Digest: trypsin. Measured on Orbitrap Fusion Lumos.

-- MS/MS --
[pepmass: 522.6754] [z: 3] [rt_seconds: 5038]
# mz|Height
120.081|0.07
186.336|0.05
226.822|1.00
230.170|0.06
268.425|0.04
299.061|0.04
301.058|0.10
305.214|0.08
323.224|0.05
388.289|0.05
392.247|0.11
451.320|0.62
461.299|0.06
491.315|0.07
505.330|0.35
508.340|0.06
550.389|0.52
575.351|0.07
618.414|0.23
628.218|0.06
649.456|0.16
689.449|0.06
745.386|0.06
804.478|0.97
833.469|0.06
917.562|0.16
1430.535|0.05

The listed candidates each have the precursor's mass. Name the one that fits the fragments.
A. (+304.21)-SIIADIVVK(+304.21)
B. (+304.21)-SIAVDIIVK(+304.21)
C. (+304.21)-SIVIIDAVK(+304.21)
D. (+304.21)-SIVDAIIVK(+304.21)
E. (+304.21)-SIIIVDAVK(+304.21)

Choose A, (+304.21)-SIIADIVVK(+304.21). Matching b and y ions: 9 for A, 4 for B, 4 for C, 4 for D and 5 for E.

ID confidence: 99%
Matched peaks:
b5 804.478
y1 451.320
y2 550.389
b2 505.330
b3 618.414
b6 917.562
y3 649.456
b1 392.247
tag ion 305.214
b4 689.449